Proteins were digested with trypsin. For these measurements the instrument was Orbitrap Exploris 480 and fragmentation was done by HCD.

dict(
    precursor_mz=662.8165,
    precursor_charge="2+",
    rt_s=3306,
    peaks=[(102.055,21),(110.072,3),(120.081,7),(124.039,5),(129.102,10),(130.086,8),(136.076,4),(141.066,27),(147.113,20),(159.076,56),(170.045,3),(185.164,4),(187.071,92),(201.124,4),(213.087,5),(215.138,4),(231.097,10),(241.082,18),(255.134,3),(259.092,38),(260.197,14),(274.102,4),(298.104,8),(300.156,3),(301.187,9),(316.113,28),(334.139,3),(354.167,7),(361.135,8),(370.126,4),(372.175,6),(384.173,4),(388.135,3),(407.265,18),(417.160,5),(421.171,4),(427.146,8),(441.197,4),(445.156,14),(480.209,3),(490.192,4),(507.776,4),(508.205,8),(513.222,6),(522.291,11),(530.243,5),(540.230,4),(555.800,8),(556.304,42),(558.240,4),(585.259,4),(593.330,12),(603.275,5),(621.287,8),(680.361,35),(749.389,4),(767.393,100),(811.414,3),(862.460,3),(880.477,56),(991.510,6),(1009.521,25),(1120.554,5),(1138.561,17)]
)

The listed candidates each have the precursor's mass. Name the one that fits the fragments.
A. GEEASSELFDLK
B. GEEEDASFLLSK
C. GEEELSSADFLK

C, GEEELSSADFLK. Count of matched b and y ions: 7 for A, 7 for B and 14 for C.

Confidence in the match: 0.99
What each peak is: {"E immonium": 102.055, "F immonium": 120.081, "y1-H2O": 129.102, "y1-NH3": 130.086, "y1": 147.113, "a2": 159.076, "b2": 187.071, "int(LS)": 201.124, "int(EE-CO)": 231.097, "int(EE-H2O)": 241.082, "int(EE)": 259.092, "y2": 260.197, "int(SAD)": 274.102, "b3-H2O": 298.104, "b3": 316.113, "int(ADF)": 334.139, "int(EEL-H2O)": 354.167, "int(SSAD)": 361.135, "int(EEE-H2O)": 370.126, "int(EEL)": 372.175, "int(EEE)": 388.135, "y3": 407.265, "a4": 417.160, "int(SADF)": 421.171, "b4-H2O": 427.146, "b4": 445.156, "y4": 522.291, "a5": 530.243, "b5-H2O": 540.230, "b5": 558.240, "y5": 593.330, "y6": 680.361, "y7-H2O": 749.389, "y7": 767.393, "y8-H2O": 862.460, "y8": 880.477, "y9-H2O": 991.510, "y9": 1009.521, "y10-H2O": 1120.554, "y10": 1138.561}